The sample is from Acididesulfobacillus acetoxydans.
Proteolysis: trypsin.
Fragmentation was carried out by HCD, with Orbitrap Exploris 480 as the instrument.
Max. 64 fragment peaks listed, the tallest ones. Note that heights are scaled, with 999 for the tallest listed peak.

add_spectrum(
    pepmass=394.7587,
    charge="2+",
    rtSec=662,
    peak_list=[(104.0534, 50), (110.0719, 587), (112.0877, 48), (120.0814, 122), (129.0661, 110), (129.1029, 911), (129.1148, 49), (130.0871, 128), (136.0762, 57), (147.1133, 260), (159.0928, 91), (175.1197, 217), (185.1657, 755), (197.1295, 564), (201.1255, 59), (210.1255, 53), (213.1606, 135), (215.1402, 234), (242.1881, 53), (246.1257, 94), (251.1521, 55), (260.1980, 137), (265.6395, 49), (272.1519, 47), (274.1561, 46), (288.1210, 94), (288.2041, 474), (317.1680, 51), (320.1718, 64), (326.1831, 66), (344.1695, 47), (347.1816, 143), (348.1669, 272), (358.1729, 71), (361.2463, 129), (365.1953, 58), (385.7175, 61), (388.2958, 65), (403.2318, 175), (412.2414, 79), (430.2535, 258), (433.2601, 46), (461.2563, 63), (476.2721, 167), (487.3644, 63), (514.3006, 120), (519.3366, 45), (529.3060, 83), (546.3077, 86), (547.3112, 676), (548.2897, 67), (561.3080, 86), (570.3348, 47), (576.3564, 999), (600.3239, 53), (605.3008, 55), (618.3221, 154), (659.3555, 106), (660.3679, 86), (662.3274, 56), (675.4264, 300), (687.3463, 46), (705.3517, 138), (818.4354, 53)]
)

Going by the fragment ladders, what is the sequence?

Precursor record: m/z 394.7587 | charge 2+ | neutral mass 787.503 Da.

y series read C-terminus first; origin at water plus a proton (19.018):
y1 147.1133: +128.0955 = K
y2 260.1980: +113.0847 = L/I
y3 388.2958: +128.0978 = K
y4 519.3366: +131.0408 = M
y5 576.3564: +57.0198 = G
y6 675.4264: +99.0700 = V
Going from the last y ion to the whole peptide (MH+): 113.08 = L/I

The matched peptide is LVGMKLK, calculated mass 787.499 Da. The steps do not tell L from I, so the letters chosen there are not shown by the ladders.

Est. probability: 0.99
Fragment assignments: y5 = 576.3564; y1-H2O = 129.1029; a2 = 185.1657; y6 = 675.4264; y1 = 147.1133; internal GMKL = 430.2535; y2 = 260.1980; b2 = 213.1606; y1-NH3 = 130.0871; y3 = 388.2958; a3 = 242.1881; internal GMK = 317.1680; immonium M = 104.0534; y4 = 519.3366
Probably mixed in: QVHLSGGTDLR [z=3] - y1 = 175.1197; y2 = 288.2041; b3 = 365.1953; y3 = 403.2318; y6 = 618.3221; y7 = 705.3517; y8 = 818.4354